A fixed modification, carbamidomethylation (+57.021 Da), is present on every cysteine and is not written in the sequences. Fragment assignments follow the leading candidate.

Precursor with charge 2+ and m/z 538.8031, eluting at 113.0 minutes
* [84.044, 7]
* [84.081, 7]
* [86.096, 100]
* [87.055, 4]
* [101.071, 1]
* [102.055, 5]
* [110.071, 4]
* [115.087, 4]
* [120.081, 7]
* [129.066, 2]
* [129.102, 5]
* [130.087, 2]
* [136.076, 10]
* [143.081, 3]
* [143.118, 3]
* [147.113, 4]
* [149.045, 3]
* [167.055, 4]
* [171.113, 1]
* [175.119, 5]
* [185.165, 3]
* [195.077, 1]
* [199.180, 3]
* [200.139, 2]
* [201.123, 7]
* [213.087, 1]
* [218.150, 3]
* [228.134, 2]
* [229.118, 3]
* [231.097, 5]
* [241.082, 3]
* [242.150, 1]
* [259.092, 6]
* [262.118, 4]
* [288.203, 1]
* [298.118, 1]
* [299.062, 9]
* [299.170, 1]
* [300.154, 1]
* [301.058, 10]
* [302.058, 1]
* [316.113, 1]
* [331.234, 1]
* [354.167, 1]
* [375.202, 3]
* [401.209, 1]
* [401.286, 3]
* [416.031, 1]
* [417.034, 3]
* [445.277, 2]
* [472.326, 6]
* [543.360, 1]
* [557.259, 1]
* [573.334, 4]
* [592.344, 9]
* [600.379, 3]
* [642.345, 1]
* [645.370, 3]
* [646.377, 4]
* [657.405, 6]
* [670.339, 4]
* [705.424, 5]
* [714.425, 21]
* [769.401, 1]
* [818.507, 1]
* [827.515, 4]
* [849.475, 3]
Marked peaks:
- 147.113: y1
- 218.150: y2
- 331.234: y3
- 445.277: y4
- 592.344: y5
- 705.424: y6
- 818.507: y7
- 259.092: b2
- 129.102: y1-H2O
- 130.087: y1-NH3
- 200.139: y2-H2O
- 201.123: y2-NH3
- 241.082: b2-H2O
- 354.167: b3-H2O
- 102.055: a1
- 231.097: a2
- 228.134: internal NL
- 262.118: internal FN
- 299.170: internal NLA
- 375.202: internal LFN
- 84.044: E-H2O immonium
- 84.081: K-NH3 immonium
- 86.096: L/I immonium
- 87.055: N immonium
- 120.081: F immonium
Best candidate: EELLFNLAK (0.99)
Modified residues: none
Molecular formula: C50H81N11O15
Calculated mass: 1075.5914 Da
Precursor mass error: +0.3 ppm
Intensity explained: 57%
Observed mass: 1075.592 Da

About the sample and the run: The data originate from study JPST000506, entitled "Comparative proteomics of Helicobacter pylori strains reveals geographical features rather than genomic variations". Experimental condition: organism: Helicobacter pylori. Protein cleavage by trypsin.